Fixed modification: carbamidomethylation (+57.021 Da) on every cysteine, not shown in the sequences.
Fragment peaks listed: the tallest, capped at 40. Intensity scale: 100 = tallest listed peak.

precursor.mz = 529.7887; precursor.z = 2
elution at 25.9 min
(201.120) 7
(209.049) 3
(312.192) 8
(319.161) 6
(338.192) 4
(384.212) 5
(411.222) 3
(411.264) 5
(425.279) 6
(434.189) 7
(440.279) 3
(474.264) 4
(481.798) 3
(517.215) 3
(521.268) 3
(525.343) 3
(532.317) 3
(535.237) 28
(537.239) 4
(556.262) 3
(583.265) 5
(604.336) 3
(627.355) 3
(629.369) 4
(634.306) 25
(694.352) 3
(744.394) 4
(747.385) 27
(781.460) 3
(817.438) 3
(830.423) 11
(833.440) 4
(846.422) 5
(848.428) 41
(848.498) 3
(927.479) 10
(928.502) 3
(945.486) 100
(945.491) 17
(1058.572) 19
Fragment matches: 312.19 = b(3), 319.16 = y(3), 411.26 = internal PTLV, 425.28 = b(4), 434.19 = y(4), 535.24 = y(5), 634.31 = y(6), 747.39 = y(7), 830.42 = y(8)-H2O, 848.43 = y(8), 927.48 = y(9)-H2O, 945.49 = y(9), 1058.57 = prec
Shortlist:
1) IPTLVTDDGK (near certain, 99%)
PTMs: none
Elemental formula: C46H79N11O17
Error: -2.5 ppm
Bond coverage: 7 of 9
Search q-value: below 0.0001
Protein: Glutathione S-transferase family protein (BruAb1_0721, Q57E38)
Order taken from the database: D8-K10

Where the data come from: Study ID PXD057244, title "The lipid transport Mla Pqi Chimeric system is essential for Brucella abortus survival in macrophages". The sample comes from Brucella abortus. Sample details: material: cell lysate; extract: Strep-tag affinity pull-down of MpcA (MagStrep XT beads). The digesting enzyme was trypsin. MS/MS acquired on timsTOF Pro.